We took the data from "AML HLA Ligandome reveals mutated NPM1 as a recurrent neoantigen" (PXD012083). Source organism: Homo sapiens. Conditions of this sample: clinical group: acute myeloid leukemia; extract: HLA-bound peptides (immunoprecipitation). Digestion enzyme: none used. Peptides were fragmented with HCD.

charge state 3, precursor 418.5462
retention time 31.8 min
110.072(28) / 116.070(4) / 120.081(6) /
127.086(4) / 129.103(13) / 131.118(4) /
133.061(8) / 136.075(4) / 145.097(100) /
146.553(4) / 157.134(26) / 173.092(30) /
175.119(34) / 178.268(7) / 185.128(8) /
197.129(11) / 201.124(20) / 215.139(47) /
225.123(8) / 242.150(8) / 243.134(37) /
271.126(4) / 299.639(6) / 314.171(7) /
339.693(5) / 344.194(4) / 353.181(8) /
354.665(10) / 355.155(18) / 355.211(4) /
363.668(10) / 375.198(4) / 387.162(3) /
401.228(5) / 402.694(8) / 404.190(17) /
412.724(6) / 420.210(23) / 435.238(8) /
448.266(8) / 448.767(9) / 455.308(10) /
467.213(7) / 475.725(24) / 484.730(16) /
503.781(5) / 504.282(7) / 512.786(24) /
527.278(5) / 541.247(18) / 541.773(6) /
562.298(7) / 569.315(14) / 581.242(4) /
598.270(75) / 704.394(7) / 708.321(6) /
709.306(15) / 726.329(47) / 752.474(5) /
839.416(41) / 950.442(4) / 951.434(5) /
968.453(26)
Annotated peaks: {"y1 +R": 175.119, "y3 +ND": 404.190, "y4 +H": 541.247, "y4(2+)": 271.126, "y5 +G": 598.270, "y5(2+)": 299.639, "y6 +Q": 726.329, "y6(2+)": 363.668, "y7 +L": 839.416, "y7(2+)": 420.210, "y8 +E": 968.453, "y8(2+)": 484.730, "b2 +TA": 173.092, "y3-NH3": 387.162, "y5-NH3": 581.242, "y6-H2O": 708.321, "y6-NH3": 709.306, "y6-H2O(2+)": 354.665, "y6-NH3(2+)": 355.155, "y8-H2O": 950.442, "y8-NH3": 951.434, "y8-H2O(2+)": 475.725, "a2": 145.097, "int AI-CO": 157.134, "int AI": 185.128, "int IE-CO": 215.139, "int IE-H2O": 225.123, "int LQ": 242.150, "int IE": 243.134, "int AIE": 314.171, "H immonium": 110.072}
Interpretation: TAIELQGHNDR
Match probability: 0.99
Modifications: none; Elemental formula: C51H84N18O19; Calculated monoisotopic mass: 1252.6160 Da; Error: +0.6 ppm; Share of listed intensity explained: 74%; Backbone bonds with an ion: 8 of 10; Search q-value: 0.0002; Protein's organism: Homo sapiens; Precursor neutral mass: 1252.617 Da; Stretches of unproven order: T1-A2, N9-D10